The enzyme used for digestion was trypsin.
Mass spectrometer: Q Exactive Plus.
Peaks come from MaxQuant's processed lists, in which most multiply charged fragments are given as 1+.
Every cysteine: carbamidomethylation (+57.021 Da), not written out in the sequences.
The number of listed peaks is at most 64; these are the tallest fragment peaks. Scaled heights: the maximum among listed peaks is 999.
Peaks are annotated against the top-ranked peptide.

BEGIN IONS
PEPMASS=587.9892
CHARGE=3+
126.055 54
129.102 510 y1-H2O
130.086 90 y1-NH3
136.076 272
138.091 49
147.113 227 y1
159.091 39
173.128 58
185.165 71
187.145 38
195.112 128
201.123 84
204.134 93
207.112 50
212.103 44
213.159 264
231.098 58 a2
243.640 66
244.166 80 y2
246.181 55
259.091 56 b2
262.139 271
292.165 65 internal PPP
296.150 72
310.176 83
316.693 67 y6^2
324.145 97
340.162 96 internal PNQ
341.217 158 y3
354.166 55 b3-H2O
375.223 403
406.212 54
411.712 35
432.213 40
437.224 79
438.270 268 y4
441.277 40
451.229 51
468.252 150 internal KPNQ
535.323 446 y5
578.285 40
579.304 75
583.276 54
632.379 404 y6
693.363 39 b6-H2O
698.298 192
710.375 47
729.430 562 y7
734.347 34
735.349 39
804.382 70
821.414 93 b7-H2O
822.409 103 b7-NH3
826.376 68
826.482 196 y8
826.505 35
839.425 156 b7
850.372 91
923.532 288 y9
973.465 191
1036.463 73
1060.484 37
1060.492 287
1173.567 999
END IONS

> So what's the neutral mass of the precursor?
1760.946 Da, calculated as (m/z − 1.00728) × 3.

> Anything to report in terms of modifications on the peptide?
The answer is no.

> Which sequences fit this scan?
EEIKPNQPPPPPPPPK (confidence 99%)

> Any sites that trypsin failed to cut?
No missed cleavages.

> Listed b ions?
b2 and b7.

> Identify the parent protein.
Outer membrane transport energization protein TonB (SAMN05444388_11110, A0A1M5T6L6), residues 84 to 99; the same sequence is also encoded elsewhere (other genes: 1).

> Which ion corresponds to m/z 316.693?
The peak at m/z 316.693 is the ion y6^2, which here means the last 6 residues (PPPPPK), charge 2+.